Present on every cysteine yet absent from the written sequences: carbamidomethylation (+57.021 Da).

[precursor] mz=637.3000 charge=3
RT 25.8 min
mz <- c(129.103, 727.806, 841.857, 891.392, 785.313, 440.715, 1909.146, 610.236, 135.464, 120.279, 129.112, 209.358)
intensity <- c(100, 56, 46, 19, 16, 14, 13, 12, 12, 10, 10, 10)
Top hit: KVLDANNCDYEQRER
Posterior probability: 90%
Could also be: none close
Modifications: only the fixed ones; Theoretical neutral mass: 1908.8748 Da; Bond coverage: 5 of 14; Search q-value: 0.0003; Protein's organism: Homo sapiens
Peak identities: 129.112 imm R | 440.715 y6(2+) | 727.806 y11(2+) | 785.313 y12(2+) | 841.857 y13(2+) | 891.392 y14(2+)

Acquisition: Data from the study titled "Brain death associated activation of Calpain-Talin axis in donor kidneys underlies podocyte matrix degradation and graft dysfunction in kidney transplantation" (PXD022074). Source organism: Homo sapiens. Experimental condition: run type: fraction series; material: kidney cortex biopsy, pooled; fraction: gel slice 09. Protease for the digest: trypsin. Spectra were acquired on Q Exactive HF.